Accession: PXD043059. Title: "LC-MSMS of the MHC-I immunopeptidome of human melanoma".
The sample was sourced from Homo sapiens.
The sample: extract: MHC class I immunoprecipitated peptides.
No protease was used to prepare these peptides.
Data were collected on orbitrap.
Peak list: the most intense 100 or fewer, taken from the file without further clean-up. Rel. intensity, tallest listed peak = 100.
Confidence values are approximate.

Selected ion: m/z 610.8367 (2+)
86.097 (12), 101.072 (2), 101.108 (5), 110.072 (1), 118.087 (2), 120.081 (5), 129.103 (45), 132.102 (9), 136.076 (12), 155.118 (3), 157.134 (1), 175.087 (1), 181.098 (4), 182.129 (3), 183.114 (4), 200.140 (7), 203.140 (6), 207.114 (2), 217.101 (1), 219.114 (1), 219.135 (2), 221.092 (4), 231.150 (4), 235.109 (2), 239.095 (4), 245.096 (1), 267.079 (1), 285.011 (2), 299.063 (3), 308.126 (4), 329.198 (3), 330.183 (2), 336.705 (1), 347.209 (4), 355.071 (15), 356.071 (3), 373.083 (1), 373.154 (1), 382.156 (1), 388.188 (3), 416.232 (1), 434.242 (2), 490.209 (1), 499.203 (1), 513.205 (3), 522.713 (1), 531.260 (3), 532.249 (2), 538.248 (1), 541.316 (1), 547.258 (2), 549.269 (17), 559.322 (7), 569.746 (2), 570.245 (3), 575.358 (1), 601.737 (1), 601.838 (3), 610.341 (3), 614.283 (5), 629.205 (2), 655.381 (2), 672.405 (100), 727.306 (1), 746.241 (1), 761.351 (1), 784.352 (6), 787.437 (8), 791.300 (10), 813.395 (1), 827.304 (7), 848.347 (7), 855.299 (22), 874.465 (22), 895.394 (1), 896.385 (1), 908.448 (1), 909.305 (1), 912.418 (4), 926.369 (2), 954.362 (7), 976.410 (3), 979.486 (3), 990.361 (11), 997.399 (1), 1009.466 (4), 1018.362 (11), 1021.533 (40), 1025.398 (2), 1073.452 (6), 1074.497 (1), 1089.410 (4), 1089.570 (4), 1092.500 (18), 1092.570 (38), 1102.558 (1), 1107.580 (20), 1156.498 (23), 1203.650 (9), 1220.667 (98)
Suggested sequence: KAFSDPSSLRL
ID confidence: confident, 99%
Monoisotopic mass: 1219.6561 Da
Precursor error: +2.3 ppm
Explained intensity: 53%
Backbone bonds with an ion: 7 of 10
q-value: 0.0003
Source protein: Zinc finger protein 558 (ZNF558, Q96NG5)
Position in protein: 215-225
Precursor neutral mass: 1219.659 Da
Stretches of unproven order: S7-R10
Fragment matches:
132.102	y1
575.358	y5
672.405	y6
336.705	y6²⁺
787.437	y7
874.465	y8
1021.533	y9
1092.570	y10
200.140	b2
347.209	b3
434.242	b4
549.269	b5
1089.570	b10
655.381	y6-NH3
182.129	b2-H2O
183.114	b2-NH3
329.198	b3-H2O
330.183	b3-NH3
416.232	b4-H2O
531.260	b5-H2O
101.108	a1
1220.667	p
207.114	int(FS-CO)
219.114	int(AF)
235.109	int(FS)
86.097	immonium L/I
120.081	immonium F